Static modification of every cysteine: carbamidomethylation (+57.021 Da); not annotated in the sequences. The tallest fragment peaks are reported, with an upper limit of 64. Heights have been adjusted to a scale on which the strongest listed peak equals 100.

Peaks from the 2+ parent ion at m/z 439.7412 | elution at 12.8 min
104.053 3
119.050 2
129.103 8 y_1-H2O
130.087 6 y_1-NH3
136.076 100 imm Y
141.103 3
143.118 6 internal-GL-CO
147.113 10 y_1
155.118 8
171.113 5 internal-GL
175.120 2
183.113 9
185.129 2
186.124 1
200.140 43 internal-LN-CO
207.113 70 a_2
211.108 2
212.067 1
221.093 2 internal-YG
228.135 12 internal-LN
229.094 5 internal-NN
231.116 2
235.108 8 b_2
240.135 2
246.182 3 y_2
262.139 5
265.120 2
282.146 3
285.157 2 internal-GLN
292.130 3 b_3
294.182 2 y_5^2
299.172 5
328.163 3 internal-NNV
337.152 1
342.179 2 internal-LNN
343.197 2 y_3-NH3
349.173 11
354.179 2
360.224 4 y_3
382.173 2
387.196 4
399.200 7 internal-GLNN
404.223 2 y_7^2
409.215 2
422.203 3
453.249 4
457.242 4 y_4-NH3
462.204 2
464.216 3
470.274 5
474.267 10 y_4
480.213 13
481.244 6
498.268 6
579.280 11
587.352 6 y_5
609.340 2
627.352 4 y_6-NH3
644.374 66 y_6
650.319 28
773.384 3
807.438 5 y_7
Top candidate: AYGLNNVK
Match confidence: almost certain, 99%
Mods: none
Molecular formula: C39H63N11O12
Share of listed intensity explained: 71%
From protein: ATP synthase subunit alpha (PF3D7_0217100, O96252)
Protein positions: 74-81
Taxon: Plasmodium falciparum
Order taken from the database: none

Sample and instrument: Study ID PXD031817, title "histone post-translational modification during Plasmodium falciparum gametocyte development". Source species: Plasmodium falciparum 3D7. Sample details: strain: 3D7; material: gametocytes; extract: acid-extracted histones, in-gel digest. Peptides were generated by digestion with trypsin. Spectra were acquired on Q Exactive Plus.